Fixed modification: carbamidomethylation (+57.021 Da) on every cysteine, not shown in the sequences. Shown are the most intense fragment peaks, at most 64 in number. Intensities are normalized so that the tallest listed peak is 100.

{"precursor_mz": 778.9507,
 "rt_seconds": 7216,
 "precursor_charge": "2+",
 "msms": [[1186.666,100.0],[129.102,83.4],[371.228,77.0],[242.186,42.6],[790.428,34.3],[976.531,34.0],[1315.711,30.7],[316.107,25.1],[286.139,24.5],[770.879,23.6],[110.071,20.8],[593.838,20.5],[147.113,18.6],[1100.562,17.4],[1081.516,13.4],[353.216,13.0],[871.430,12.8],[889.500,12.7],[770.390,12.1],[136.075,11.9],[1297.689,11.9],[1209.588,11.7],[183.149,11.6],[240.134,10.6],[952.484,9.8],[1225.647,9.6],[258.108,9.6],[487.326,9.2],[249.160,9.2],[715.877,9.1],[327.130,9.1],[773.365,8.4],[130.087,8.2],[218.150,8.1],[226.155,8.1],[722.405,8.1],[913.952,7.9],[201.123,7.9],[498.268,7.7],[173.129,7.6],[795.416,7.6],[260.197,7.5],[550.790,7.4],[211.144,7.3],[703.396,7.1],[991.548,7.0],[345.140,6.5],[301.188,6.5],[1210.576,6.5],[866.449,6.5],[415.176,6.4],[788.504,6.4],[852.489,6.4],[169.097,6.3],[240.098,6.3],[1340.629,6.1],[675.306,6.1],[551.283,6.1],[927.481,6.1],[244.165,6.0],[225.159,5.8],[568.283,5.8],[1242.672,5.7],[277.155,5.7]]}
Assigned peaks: 129.10 (y1-H2O); 130.09 (y1-NH3); 147.11 (y1); 173.13 (int IS-CO); 183.15 (int PI-CO); 201.12 (int IS); 211.14 (int PI); 225.16 (b2-NH3); 240.10 (int EQ-H2O); 242.19 (b2); 258.11 (int EQ); 260.20 (y2); 327.13 (int SEQ-H2O); 345.14 (int SEQ); 353.22 (b3-H2O); 371.23 (b3); 487.33 (y4); 593.84 (y11 2+); 703.40 (y6); 722.41 (y13 2+); 790.43 (y7); 889.50 (y8); 976.53 (y9); 1186.67 (y11); 1297.69 (b12); 1315.71 (y12)
ID: LKEPISVSSEQVLK
Probability: 99%
PTMs: none
Formula: C69H121N17O23
Calculated mass: 1555.8821 Da
Cleavages seen: 10 of 13
Protein match: Carbonic anhydrase 2 (CA2, P00918)
Protein positions: 211-224
Taxon: Homo sapiens
Observed mass: 1555.887 Da
Residues the ladder does not order: P4-I5, S9-E10, Q11-V12

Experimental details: The sample comes from Homo sapiens. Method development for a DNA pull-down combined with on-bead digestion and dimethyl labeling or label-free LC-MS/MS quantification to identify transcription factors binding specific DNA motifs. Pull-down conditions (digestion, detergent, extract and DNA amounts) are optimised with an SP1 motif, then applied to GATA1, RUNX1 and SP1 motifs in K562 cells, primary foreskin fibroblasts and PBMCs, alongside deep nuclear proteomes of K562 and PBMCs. Experimental condition: material: peripheral blood mononuclear cell nuclear extract; treatment: none (nuclear proteome); extract: nuclear extract, FASP digest; method: label-free, UPS2 spike-in. The technique used to fragment the peptides was HCD.